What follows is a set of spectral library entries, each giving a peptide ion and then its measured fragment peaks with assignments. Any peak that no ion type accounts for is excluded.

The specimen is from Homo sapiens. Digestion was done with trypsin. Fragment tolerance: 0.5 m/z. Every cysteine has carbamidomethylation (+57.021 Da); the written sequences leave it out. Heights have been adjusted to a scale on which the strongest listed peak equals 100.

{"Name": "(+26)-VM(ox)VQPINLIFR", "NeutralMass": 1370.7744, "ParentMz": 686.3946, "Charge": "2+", "peak_list": {"1197.60": [4, "b10"], "1099.65": [32, "y9"], "1082.66": [5, "y9-NH3"], "1050.50": [4, "b9"], "1000.88": [30, "y8"], "937.61": [9, "b8"], "873.79": [20, "y7 M+1"], "872.59": [100, "y7"], "677.26": [25, "parent-H2O(2+)"], "500.23": [32, "b4"], "372.26": [6, "b3"], "322.13": [6, "y2"]}}
Confidence: 90%